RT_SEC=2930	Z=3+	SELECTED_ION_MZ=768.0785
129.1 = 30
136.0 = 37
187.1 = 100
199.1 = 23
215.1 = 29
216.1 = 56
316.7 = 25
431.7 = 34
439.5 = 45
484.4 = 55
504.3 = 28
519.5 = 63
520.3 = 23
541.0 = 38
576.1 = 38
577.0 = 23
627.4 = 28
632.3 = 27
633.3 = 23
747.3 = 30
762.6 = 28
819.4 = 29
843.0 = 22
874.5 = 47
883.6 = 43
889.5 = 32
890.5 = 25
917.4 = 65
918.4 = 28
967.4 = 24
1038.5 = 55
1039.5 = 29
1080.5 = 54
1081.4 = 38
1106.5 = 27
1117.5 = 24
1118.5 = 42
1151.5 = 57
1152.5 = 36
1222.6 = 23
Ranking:
1. RIIN[+0.9840]EPTAAALAYGLDKGTGNR - 80%
Neutral mass: 2301.214 Da
Peak labels: 504.3 (y5), 632.3 (y6 +K), 316.7 (y6 2+), 747.3 (y7 +D), 917.4 (y9 +GL), 1080.5 (y10 +Y), 541.0 (y10 2+), 627.4 (b5), 967.4 (b9), 484.4 (b9 2+), 1038.5 (b10 +A), 1222.6 (b12 +LA), 129.1 (a1), 576.1 (y11 2+ or b11 2+), 1151.5 (y11 or b11), 136.0 (imm Y), 918.4 (y9 M+1), 1039.5 (b10 M+1), 1081.4 (y10 M+1)

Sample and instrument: The protease used was trypsin. The instrument in this experiment was Orbitrap Fusion; ions were fragmented by HCD. Expect fragment mass errors of up to 0.5 m/z.